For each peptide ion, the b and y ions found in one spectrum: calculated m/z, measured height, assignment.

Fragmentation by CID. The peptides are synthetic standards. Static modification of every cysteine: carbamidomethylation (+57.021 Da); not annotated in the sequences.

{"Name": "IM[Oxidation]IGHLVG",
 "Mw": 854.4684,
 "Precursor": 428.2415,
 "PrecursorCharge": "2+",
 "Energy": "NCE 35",
 "ions": {"175.1077": [7, "y2"], "213.1290": [2, "y4²⁺"], "261.1267": [19, "b2"], "288.1918": [2, "y3"], "341.1913": [36, "b6²⁺"], "371.6995": [4, "y7²⁺"], "374.2108": [5, "b3"], "390.7255": [100, "b7²⁺"], "482.2722": [9, "y5"], "568.2912": [8, "b5"], "595.3562": [38, "y6"], "681.3752": [21, "b6"], "742.3916": [7, "y7"]}}

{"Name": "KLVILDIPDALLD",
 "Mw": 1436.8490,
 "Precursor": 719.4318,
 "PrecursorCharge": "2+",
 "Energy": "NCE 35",
 "ions": {"247.1288": [9, "y2"], "341.2547": [2, "b3"], "360.2129": [2, "y3"], "454.3388": [10, "b4"], "539.8290": [9, "b10²⁺"], "567.4229": [11, "b5"], "596.3710": [39, "b11²⁺"], "643.3297": [46, "y6"], "652.9130": [100, "b12²⁺"], "682.4498": [11, "b6"], "756.4138": [7, "y7"], "795.5339": [47, "b7"], "871.4407": [7, "y8"], "892.5866": [2, "b8"], "984.5248": [12, "y9"], "1007.6136": [2, "b9"], "1078.6506": [14, "b10"], "1097.6089": [3, "y10"], "1191.7347": [44, "b11"]}}

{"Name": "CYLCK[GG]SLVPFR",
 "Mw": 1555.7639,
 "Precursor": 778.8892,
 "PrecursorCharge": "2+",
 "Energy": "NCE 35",
 "ions": {"322.1874": [1, "y2"], "324.1013": [3, "b2"], "419.2401": [100, "y3"], "420.1806": [13, "b5²⁺"], "437.1853": [5, "b3"], "518.3085": [19, "y4"], "560.8002": [2, "y8²⁺"], "597.2159": [3, "b4"], "617.3423": [4, "y9²⁺"], "631.3926": [7, "y5"], "698.8739": [2, "y10²⁺"], "718.4246": [10, "y6"], "839.3539": [4, "b5"], "926.3859": [2, "b6"], "960.5625": [6, "y7"], "1039.4700": [9, "b7"], "1120.5931": [14, "y8"], "1138.5383": [71, "b8"], "1233.6772": [5, "y9"], "1382.6595": [2, "b10"]}}

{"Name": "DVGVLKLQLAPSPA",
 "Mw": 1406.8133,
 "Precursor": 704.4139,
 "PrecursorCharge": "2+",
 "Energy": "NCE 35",
 "ions": {"272.1241": [1, "b3"], "274.1397": [4, "y3"], "371.1925": [48, "y4"], "442.2296": [35, "y5"], "462.7793": [1, "y9²⁺"], "484.2766": [5, "b5"], "519.3213": [3, "y10²⁺"], "555.3137": [13, "y6"], "567.8477": [4, "b11²⁺"], "568.8555": [3, "y11²⁺"], "597.3663": [3, "y12²⁺"], "611.3637": [5, "b12²⁺"], "612.3715": [5, "b6"], "646.9005": [5, "y13²⁺"], "659.8901": [35, "b13²⁺"], "683.3723": [10, "y7"], "725.4556": [7, "b7"], "796.4564": [8, "y8"], "853.5142": [13, "b8"], "924.5513": [9, "y9"], "966.5983": [64, "b9"], "1037.6354": [100, "y10"], "1136.7037": [2, "y11"], "1193.7252": [2, "y12"], "1221.7201": [21, "b12"]}}

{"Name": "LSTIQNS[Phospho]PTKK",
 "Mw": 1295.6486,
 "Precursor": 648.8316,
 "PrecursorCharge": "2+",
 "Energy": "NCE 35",
 "ions": {"275.2078": [3, "y2"], "302.1711": [2, "b3"], "376.2554": [1, "y3"], "377.6784": [1, "y6²⁺"], "415.2551": [3, "b4"], "473.3082": [17, "y4"], "498.2497": [8, "y8²⁺"], "543.3137": [11, "b5"], "548.7736": [26, "y9²⁺"], "575.7788": [5, "b10²⁺"], "592.2896": [37, "y10²⁺"], "640.3066": [100, "y5"], "657.3566": [5, "b6"], "754.3495": [8, "y6"], "824.3550": [3, "b7"], "882.4081": [4, "y7"], "921.4077": [2, "b8"], "995.4921": [4, "y8"], "1022.4554": [2, "b9"], "1096.5398": [2, "y9"], "1150.5504": [9, "b10"]}}

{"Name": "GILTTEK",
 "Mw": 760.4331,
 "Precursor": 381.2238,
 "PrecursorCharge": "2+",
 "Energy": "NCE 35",
 "ions": {"171.1128": [24, "b2"], "239.6290": [3, "y4²⁺"], "284.1969": [9, "b3"], "296.1711": [5, "y5²⁺"], "352.7131": [2, "y6²⁺"], "478.2508": [20, "y4"], "591.3348": [100, "y5"], "615.3348": [1, "b6"]}}

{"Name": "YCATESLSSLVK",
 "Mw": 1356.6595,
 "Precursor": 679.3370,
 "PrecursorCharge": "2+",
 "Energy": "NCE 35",
 "ions": {"246.1812": [4, "y2"], "324.1013": [32, "b2"], "359.2653": [2, "y3"], "395.1384": [13, "b3"], "446.2973": [11, "y4"], "482.2715": [2, "y9²⁺"], "496.1860": [6, "b4"], "517.7900": [3, "y10²⁺"], "533.3293": [16, "y5"], "597.8054": [13, "y11²⁺"], "625.2286": [10, "b5"], "646.4134": [26, "y6"], "712.2607": [1, "b6"], "733.4454": [33, "y7"], "825.3447": [3, "b7"], "862.4880": [26, "y8"], "912.3768": [4, "b8"], "963.5357": [41, "y9"], "999.4088": [2, "b9"], "1034.5729": [100, "y10"], "1112.4928": [1, "b10"], "1194.6035": [5, "y11"], "1211.5613": [6, "b11"]}}

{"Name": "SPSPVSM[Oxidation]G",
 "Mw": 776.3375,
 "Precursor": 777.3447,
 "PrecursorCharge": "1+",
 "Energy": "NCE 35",
 "ions": {"310.1067": [15, "y3"], "468.2453": [20, "b5"], "506.2279": [100, "y5"], "555.2773": [8, "b6"], "593.2599": [42, "y6"], "690.3127": [3, "y7"], "702.3127": [14, "b7"]}}